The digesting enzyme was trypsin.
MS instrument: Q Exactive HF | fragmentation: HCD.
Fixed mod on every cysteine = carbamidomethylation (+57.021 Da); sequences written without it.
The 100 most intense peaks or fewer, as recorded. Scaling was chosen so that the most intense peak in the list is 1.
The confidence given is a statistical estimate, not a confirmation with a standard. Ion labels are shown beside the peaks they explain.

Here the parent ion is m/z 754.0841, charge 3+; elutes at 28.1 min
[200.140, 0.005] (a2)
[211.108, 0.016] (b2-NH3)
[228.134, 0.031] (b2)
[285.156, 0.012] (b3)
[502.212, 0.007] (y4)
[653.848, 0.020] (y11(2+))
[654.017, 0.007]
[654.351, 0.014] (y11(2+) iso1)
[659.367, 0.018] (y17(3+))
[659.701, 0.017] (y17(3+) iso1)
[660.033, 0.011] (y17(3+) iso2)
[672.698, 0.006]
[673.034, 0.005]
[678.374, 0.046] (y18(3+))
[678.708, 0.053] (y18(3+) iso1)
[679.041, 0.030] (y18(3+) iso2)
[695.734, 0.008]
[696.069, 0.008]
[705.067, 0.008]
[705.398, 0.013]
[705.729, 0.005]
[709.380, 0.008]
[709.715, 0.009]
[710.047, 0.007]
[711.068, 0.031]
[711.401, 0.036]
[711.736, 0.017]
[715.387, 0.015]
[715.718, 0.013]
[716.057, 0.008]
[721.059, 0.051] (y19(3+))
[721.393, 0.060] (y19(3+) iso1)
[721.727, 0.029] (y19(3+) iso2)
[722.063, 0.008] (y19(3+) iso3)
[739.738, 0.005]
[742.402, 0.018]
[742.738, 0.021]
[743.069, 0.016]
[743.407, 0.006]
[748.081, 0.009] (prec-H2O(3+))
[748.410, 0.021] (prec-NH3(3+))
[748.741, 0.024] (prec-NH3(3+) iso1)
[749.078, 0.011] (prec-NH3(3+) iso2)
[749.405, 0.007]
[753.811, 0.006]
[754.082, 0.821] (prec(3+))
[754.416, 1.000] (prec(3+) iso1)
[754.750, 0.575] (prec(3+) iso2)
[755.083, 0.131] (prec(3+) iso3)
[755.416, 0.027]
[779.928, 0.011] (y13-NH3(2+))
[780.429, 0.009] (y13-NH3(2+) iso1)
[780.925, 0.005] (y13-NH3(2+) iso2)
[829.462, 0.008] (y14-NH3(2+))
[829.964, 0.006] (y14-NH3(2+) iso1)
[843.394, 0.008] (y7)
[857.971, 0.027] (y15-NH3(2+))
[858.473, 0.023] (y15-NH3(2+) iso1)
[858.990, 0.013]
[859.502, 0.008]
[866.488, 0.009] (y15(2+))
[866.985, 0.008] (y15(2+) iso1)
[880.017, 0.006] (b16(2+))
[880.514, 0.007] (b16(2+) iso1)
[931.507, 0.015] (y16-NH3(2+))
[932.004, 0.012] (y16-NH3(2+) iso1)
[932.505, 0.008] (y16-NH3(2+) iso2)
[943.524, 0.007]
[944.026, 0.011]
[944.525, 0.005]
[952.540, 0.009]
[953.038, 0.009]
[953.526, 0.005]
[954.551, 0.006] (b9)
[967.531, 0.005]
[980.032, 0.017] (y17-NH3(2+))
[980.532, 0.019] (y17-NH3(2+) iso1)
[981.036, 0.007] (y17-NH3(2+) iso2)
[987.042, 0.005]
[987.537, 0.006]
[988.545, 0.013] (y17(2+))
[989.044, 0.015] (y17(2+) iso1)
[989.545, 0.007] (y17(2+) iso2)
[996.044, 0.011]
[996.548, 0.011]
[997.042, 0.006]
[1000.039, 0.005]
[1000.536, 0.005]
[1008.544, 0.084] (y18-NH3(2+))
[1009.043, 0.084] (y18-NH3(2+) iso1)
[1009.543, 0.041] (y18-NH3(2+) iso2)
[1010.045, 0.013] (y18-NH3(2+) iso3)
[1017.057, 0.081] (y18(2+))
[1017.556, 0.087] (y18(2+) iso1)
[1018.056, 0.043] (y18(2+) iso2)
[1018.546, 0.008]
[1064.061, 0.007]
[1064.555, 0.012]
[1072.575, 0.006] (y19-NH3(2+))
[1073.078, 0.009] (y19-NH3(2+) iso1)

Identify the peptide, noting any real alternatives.
VQGPFGVIRPPLRGQRPQEE
Confidence: 0.99